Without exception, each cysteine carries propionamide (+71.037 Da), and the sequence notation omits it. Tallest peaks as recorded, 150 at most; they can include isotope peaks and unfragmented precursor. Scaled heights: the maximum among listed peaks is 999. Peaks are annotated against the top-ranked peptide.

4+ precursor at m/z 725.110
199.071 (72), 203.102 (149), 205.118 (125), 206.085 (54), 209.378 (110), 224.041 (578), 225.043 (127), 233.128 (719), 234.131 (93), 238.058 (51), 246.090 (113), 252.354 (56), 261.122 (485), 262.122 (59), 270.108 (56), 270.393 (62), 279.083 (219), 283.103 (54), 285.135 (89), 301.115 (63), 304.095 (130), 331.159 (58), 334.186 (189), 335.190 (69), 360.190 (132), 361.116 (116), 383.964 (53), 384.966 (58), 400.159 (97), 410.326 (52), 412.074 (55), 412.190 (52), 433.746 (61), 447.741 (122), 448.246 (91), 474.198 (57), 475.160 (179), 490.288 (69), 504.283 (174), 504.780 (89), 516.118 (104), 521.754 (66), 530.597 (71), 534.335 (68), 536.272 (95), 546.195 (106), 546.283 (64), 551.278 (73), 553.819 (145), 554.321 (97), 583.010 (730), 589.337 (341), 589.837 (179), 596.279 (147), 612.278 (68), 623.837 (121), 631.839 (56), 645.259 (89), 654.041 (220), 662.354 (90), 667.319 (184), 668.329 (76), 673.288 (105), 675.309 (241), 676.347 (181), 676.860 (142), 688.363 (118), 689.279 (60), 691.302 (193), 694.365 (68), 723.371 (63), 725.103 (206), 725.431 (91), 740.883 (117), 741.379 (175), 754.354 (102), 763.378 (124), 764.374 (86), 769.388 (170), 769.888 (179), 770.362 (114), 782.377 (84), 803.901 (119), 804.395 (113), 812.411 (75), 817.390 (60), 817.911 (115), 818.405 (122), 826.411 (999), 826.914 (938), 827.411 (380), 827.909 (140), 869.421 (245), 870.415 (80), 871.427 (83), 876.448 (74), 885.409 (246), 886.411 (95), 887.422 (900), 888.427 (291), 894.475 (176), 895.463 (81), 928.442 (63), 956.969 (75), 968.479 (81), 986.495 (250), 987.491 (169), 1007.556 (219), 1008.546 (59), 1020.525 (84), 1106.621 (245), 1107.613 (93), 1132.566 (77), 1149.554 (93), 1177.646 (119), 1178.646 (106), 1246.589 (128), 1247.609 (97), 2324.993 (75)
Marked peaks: {"205.118": "y2", "691.302": "y6", "887.422": "y8", "986.495": "y9", "1149.554": "y10", "1246.589": "y11", "203.102": "b2", "331.159": "b3", "894.475": "b8", "447.741": "b8²⁺", "1007.556": "b9", "504.283": "b9²⁺", "1106.621": "b10", "553.819": "b10²⁺", "1177.646": "b11", "589.337": "b11²⁺", "676.347": "b12²⁺", "740.883": "b13²⁺", "769.388": "b14²⁺", "826.411": "b15²⁺", "551.278": "b15³⁺", "673.288": "y6-H2O", "869.421": "y8-H2O", "968.479": "y9-H2O", "763.378": "b7-H2O", "817.911": "b15-NH3²⁺", "725.103": "precursor⁴⁺", "283.103": "internal-EGN-H2O", "301.115": "internal-EGN", "360.190": "internal-PYV", "361.116": "internal-CEG", "474.198": "internal-VACE", "475.160": "internal-CEGN", "612.278": "internal-PVH(+15.99)FD", "448.246": "b8²⁺ iso1", "504.780": "b9²⁺ iso1", "554.321": "b10²⁺ iso1", "589.837": "b11²⁺ iso1", "741.379": "b13²⁺ iso1", "769.888": "b14²⁺ iso1", "818.405": "b15-NH3²⁺ iso1", "826.914": "b15²⁺ iso1", "827.411": "b15²⁺ iso2", "827.909": "b15²⁺ iso3", "888.427": "y8 iso1", "987.491": "y9 iso1", "1178.646": "b11 iso1"}
Rank 1: TTQANKHIIVACEGNPYVPVH(+15.99)FDASV, 60%; TTQANKHIIVACEGNPYVP(+15.99)VHFDASV, 10%; something else, 30%
The doubt is over which residue is modified.

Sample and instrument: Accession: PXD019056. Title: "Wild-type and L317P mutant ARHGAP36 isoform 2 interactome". In terms of species, the sample is from Mus musculus. The sample: strain: NIH-3T3; material: fibroblast cells; treatment: retroviral transduction of ARHGAP36-LAP; time: 24 hours after transduction; medium: DMEM with 10% calf serum; extract: LAP tandem affinity purification (anti-GFP and S-protein beads), on-bead digest. Cleaved with trypsin.